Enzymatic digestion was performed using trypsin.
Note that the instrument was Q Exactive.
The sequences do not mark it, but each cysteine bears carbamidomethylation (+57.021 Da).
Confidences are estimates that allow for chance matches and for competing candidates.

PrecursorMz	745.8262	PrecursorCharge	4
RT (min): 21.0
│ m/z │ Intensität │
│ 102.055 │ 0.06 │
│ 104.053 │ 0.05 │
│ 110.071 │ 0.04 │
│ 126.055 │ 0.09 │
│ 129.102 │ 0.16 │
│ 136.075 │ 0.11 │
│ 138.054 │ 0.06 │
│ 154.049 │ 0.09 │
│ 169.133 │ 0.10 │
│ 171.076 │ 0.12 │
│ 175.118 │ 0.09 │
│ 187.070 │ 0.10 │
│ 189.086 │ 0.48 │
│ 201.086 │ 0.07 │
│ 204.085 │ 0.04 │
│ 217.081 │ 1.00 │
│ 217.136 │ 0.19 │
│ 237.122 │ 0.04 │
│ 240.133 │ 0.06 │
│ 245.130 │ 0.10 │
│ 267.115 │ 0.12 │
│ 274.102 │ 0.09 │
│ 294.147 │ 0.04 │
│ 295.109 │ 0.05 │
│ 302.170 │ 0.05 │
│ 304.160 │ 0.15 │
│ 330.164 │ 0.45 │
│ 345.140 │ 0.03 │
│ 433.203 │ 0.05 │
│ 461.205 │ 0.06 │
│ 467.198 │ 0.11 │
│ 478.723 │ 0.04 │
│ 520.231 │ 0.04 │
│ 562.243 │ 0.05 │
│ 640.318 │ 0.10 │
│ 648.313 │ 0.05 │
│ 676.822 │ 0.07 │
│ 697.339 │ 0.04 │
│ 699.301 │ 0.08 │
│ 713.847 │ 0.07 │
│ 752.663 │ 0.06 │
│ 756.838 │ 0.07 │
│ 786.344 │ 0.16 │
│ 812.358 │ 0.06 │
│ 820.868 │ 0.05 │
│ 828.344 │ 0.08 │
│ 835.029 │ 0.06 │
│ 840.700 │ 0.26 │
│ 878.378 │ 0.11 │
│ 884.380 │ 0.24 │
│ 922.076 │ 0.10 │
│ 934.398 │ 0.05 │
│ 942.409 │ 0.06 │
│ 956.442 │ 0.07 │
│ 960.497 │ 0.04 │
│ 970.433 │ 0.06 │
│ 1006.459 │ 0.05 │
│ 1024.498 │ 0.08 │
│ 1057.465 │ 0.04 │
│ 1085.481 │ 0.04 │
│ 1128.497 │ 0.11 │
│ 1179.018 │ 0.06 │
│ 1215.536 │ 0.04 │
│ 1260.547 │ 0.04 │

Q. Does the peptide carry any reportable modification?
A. Affirmative: deamidation on Q19.

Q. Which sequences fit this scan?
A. {"SEIMYTDEKQDQCGPLEKQ(+0.98)HEEER": "99%"}

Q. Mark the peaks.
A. 175.12 (y1); 304.16 (y2); 433.20 (y3); 562.24 (y4); 699.30 (y5); 828.34 (y6); 956.44 (y7); 478.72 (y7^2+); 1085.48 (y8); 648.31 (y10^2+); 676.82 (y11^2+); 756.84 (y12^2+); 820.87 (y13^2+); 878.38 (y14^2+); 942.41 (y15^2+); 1006.46 (y16^2+); 1128.50 (y18^2+); 752.66 (y18^3+); 1179.02 (y19^2+); 786.34 (y19^3+); 1260.55 (y20^2+); 840.70 (y20^3+); 884.38 (y21^3+); 922.08 (y22^3+); 217.08 (b2); 330.16 (b3); 461.21 (b4); 812.36 (y13-NH3^2+); 189.09 (a2); 302.17 (a3); 217.14 (internal IM-CO); 245.13 (internal IM); 267.12 (internal MY-CO); 295.11 (internal MY); 102.06 (imm E); 104.05 (imm M); 110.07 (imm H); 136.08 (imm Y)